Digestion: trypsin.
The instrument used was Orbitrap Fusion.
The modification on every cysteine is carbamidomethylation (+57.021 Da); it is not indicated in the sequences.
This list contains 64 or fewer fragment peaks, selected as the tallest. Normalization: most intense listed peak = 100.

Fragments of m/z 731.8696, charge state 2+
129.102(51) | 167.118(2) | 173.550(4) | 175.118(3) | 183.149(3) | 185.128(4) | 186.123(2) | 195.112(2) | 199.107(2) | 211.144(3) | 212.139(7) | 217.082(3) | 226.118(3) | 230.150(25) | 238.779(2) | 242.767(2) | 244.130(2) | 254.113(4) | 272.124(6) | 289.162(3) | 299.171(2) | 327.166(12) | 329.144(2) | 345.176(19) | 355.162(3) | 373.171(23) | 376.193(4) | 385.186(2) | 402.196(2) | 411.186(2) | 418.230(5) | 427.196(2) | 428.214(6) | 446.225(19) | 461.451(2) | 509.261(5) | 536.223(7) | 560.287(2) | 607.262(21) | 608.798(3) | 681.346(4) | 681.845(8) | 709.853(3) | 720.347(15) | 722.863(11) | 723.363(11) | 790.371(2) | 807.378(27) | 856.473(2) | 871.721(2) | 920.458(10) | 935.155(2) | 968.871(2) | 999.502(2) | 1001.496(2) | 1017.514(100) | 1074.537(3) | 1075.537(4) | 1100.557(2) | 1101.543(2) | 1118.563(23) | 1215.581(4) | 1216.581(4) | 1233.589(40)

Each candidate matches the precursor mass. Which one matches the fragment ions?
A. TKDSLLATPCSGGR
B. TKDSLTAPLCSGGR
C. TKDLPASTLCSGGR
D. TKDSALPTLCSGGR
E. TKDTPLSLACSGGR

E fits best.

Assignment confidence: 0.99
Peaks accounted for:
- 175.118: y1 +R
- 289.162: y3 +GG
- 376.193: y4 +S
- 536.223: y5 +C
- 607.262: y6 +A
- 720.347: y7 +L
- 807.378: y8 +S
- 920.458: y9 +L
- 1017.514: y10 +P
- 509.261: y10++
- 1118.563: y11 +T
- 1233.589: y12 +D
- 681.346: y13++ +K
- 230.150: b2 +TK
- 345.176: b3 +D
- 446.225: b4 +T
- 856.473: b8
- 999.502: y10-H2O
- 1100.557: y11-H2O
- 1101.543: y11-NH3
- 1215.581: y12-H2O
- 212.139: b2-H2O
- 327.166: b3-H2O
- 428.214: b4-H2O
- 418.230: a4
- 722.863: prec-H2O++
- 723.363: prec-NH3++
- 183.149: PL-CO internal
- 185.128: LA internal
- 199.107: TP internal
- 211.144: PL internal
- 217.082: DT internal
- 244.130: KD internal
- 1216.581: y12-H2O iso1